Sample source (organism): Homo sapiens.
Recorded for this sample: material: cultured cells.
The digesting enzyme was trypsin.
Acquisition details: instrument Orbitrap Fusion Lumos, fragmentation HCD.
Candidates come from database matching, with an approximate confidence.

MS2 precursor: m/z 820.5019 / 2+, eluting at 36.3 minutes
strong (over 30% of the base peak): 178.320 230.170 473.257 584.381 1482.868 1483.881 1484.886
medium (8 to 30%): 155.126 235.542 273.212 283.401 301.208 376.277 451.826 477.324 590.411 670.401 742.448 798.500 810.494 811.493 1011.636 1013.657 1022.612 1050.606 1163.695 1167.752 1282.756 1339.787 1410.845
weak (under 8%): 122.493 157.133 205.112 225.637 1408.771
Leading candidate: [TMT6plex]-AGDK[TMT6plex]GYLTK[TMT6plex] - 99%
PTMs: a TMT 6/10/11-plex tag on the N-terminus, a TMT 6/10/11-plex tag on K4 and a TMT 6/10/11-plex tag on K9; Precursor mass error: -1.3 ppm; Explained intensity: 51%; Bond coverage: 6 of 8; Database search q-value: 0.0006; Taxon: Homo sapiens; Neutral mass: 1638.989 Da; Specificity: one end was not made by the enzyme; Residues whose order the peaks leave open: G2-D3, G5-Y6
Peak identities:
230.170 whole tag
584.381 y6²⁺
473.257 b3
376.277 y1
1167.752 y6
477.324 y2
811.493 p-H2O²⁺
810.494 y5
1050.606 b6
670.401 y8²⁺
590.411 y3
1163.695 b7
1022.612 a6
301.208 b1
273.212 a1